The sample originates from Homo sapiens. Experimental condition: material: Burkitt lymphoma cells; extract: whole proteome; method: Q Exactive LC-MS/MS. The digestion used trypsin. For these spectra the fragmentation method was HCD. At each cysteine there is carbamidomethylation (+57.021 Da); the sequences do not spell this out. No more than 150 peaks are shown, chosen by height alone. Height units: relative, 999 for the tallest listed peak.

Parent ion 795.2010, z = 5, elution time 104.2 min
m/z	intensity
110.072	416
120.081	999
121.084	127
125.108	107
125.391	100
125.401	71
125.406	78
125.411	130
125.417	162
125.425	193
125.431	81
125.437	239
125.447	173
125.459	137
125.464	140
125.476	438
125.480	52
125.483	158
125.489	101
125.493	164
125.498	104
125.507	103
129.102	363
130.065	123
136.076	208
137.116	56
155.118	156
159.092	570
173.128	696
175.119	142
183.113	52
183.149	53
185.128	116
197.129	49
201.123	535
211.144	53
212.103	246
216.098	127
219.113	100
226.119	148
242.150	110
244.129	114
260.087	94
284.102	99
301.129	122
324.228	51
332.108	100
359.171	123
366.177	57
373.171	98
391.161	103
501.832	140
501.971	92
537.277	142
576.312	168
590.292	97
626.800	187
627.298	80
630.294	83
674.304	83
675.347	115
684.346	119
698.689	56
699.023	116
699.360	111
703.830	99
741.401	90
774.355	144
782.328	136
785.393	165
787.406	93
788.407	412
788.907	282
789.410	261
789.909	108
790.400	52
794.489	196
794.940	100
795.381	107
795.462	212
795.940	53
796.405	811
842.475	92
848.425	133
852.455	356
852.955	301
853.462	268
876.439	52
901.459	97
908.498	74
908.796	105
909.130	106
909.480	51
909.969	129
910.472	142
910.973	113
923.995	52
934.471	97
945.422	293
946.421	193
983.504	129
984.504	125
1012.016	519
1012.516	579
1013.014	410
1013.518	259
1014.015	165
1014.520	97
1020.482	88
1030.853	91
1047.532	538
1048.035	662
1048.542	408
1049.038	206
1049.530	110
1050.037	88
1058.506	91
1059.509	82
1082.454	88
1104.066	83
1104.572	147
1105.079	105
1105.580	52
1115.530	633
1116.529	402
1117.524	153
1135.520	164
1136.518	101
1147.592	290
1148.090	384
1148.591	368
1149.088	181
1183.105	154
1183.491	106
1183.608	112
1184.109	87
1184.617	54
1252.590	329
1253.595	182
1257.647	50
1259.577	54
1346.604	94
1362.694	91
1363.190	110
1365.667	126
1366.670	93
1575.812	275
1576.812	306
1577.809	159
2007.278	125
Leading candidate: LSGDWNPLHIDPNFASLAGFDKPILHGLCTFGFSAR at M+1 (good)
Elemental formula: C183H268N48O50S
Share of listed intensity explained: 66%
Protein: Peroxisomal multifunctional enzyme type 2 (HSD17B4, P51659)
Protein positions: 507-542
Identified fragments:
y1+: 175.119
y5+: 537.277
y6+: 684.346
y7+: 785.393
y8+: 945.422
y9+: 1058.506
y10+: 1115.530
y11+: 1252.590
y11++: 626.800
y12+: 1365.667
y14+: 1575.812
y14++: 788.407
y15++: 852.455
y16++: 909.969
y17++: 983.504
y18++: 1012.016
y19++: 1047.532
y19+++: 698.689
y20++: 1104.066
y21++: 1147.592
y22++: 1183.105
b2+: 201.123
b4+: 373.171
b9+: 1020.482
y16-NH3++: 901.459
b2-H2O+: 183.113
a2+: 173.128
int(PL-CO): 183.149
int(LA): 185.128
int(PL): 211.144
int(NP): 212.103
int(FA): 219.113
int(LAG): 242.150
int(DK): 244.129
int(SGD): 260.087
int(WN): 301.129
int(PIL): 324.228
int(PNF): 359.171
int(HID): 366.177
int(AGFD): 391.161
int(PLHID): 576.312
immonium H: 110.072
immonium F: 120.081
immonium W: 159.092
immonium F isotope: 121.084
y11++ isotope: 627.298
y19+++ isotope: 699.023
y19+++ 2nd isotope: 699.360
y14++ isotope: 788.907
y14++ 2nd isotope: 789.410
y14++ 3rd isotope: 789.909
y15++ isotope: 852.955
y15++ 2nd isotope: 853.462
y16++ isotope: 910.472
y16++ 2nd isotope: 910.973
y8+ isotope: 946.421
y18++ isotope: 1012.516
y18++ 2nd isotope: 1013.014
y18++ 3rd isotope: 1013.518
y19++ isotope: 1048.035
y19++ 2nd isotope: 1048.542
y19++ 3rd isotope: 1049.038
y9+ isotope: 1059.509
y20++ isotope: 1104.572
y20++ 2nd isotope: 1105.079
y20++ 3rd isotope: 1105.580
y10+ isotope: 1116.529
y10+ 2nd isotope: 1117.524
y21++ isotope: 1148.090
y21++ 2nd isotope: 1148.591
y21++ 3rd isotope: 1149.088
y22++ isotope: 1183.608
y22++ 2nd isotope: 1184.109
y22++ 3rd isotope: 1184.617
y11+ isotope: 1253.595
y12+ isotope: 1366.670
y14+ isotope: 1576.812
y14+ 2nd isotope: 1577.809